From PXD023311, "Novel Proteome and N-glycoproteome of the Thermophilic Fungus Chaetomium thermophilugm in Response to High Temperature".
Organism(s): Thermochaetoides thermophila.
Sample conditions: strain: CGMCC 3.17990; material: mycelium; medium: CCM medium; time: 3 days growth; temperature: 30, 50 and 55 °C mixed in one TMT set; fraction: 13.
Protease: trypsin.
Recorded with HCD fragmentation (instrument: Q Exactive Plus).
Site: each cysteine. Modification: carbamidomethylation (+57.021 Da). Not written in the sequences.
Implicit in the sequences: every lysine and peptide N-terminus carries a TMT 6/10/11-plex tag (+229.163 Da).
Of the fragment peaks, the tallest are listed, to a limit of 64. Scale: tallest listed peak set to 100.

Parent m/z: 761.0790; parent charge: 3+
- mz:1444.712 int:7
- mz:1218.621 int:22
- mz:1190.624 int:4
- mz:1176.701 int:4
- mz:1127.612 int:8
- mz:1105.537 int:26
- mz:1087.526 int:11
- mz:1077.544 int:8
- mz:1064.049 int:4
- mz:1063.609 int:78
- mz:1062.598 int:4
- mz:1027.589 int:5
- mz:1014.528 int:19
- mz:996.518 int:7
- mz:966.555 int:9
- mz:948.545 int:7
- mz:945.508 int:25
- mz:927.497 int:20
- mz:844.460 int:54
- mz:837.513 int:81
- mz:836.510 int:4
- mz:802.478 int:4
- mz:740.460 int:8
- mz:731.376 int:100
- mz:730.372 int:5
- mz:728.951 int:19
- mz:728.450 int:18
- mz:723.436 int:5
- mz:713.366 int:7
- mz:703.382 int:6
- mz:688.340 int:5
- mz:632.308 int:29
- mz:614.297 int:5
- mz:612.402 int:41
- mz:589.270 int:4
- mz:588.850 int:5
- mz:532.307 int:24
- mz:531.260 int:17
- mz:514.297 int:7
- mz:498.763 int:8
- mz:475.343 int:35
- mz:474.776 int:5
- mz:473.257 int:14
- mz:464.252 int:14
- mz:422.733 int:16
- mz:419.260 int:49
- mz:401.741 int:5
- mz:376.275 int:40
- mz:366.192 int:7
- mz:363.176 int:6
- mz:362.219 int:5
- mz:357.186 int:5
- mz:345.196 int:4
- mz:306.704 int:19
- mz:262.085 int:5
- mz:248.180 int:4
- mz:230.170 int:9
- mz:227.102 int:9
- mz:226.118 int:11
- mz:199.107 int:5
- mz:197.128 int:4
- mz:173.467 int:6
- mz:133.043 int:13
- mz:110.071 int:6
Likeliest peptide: DADTVITCLPEPQHVK
Assignment confidence: 0.99
Monoisotopic mass: 2280.2190 Da
Mass error: -1.7 ppm
Explained intensity: 82%
Bonds covered: 14 of 15
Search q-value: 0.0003
Organism: Chaetomium thermophilum
Observed mass: 2280.215 Da
Residues whose order the peaks leave open: A2-D3
Ions assigned:
- mz:1444.712 int:7 b11
- mz:1218.621 int:22 b9
- mz:1190.624 int:4 a9
- mz:1176.701 int:4 y8
- mz:1127.612 int:8 none
- mz:1105.537 int:26 b8
- mz:1087.526 int:11 b8-H2O
- mz:1077.544 int:8 a8
- mz:1064.049 int:4 none
- mz:1063.609 int:78 y7
- mz:1062.598 int:4 none
- mz:1027.589 int:5 none
- mz:1014.528 int:19 none
- mz:996.518 int:7 none
- mz:966.555 int:9 y6
- mz:948.545 int:7 y6-H2O
- mz:945.508 int:25 b7
- mz:927.497 int:20 b7-H2O
- mz:844.460 int:54 b6
- mz:837.513 int:81 y5
- mz:836.510 int:4 none
- mz:802.478 int:4 none
- mz:740.460 int:8 y4
- mz:731.376 int:100 b5
- mz:730.372 int:5 none
- mz:728.951 int:19 none
- mz:728.450 int:18 none
- mz:723.436 int:5 y4-NH3
- mz:713.366 int:7 b5-H2O
- mz:703.382 int:6 a5
- mz:688.340 int:5 internal-PEPQHV
- mz:632.308 int:29 b4
- mz:614.297 int:5 b4-H2O
- mz:612.402 int:41 y3
- mz:589.270 int:4 internal-PEPQH
- mz:588.850 int:5 y8^2
- mz:532.307 int:24 y7^2
- mz:531.260 int:17 b3
- mz:514.297 int:7 none
- mz:498.763 int:8 none
- mz:475.343 int:35 y2
- mz:474.776 int:5 y6-H2O^2
- mz:473.257 int:14 none
- mz:464.252 int:14 none
- mz:422.733 int:16 none
- mz:419.260 int:49 y5^2
- mz:401.741 int:5 none
- mz:376.275 int:40 y1
- mz:366.192 int:7 none
- mz:363.176 int:6 internal-PQH
- mz:362.219 int:5 y4-NH3^2
- mz:357.186 int:5 none
- mz:345.196 int:4 b1
- mz:306.704 int:19 y3^2
- mz:262.085 int:5 internal-TC
- mz:248.180 int:4 none
- mz:230.170 int:9 tag ion
- mz:227.102 int:9 internal-PE
- mz:226.118 int:11 internal-PQ
- mz:199.107 int:5 internal-PE-CO
- mz:197.128 int:4 none
- mz:173.467 int:6 none
- mz:133.043 int:13 imm(C(cam))
- mz:110.071 int:6 imm(H)